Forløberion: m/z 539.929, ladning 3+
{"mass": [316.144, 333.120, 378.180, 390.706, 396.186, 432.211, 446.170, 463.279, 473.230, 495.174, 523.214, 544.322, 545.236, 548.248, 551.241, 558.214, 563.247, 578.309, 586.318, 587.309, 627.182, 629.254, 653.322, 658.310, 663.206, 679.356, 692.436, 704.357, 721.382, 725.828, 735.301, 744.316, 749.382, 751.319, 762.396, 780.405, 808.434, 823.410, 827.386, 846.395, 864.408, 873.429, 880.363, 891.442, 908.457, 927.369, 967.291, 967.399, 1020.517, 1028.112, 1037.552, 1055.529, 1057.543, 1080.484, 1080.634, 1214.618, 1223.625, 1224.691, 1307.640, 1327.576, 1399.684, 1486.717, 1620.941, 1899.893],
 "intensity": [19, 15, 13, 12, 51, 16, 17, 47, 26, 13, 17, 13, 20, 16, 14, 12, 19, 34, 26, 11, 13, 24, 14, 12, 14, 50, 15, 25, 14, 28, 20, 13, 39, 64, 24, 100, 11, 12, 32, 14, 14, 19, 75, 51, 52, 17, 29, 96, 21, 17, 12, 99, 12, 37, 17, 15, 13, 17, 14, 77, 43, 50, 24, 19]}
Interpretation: MSASSVFQTTDTKSK (confidence 99%)
Mods: none; Calculated monoisotopic mass: 1616.7716 Da; Explained intensity: 35%; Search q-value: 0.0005; Protein's organism: Mus musculus; Observed mass: 1616.765 Da; Order not shown by the fragments: A3-V6, T12-K15
Marked peaks:
- 780.405: y(7)
- 1055.529: y(9)
- 908.457: y(8)
- 891.442: y(8)-NH3
- 1486.717: y(14)
- 679.356: y(6)
- 463.279: y(4)
- 1399.684: y(13)
- 578.309: y(5)
- 762.396: y(7)-H2O
- 545.236: b(6)-H2O
- 563.247: b(6)
- 446.170: b(5)-H2O
- 1223.625: y(11)-H2O
- 390.706: y(7)^2+

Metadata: Organism: Mus musculus. Keep in mind that nobody digested this sample with a protease before measuring it. The data come from timsTOF Pro.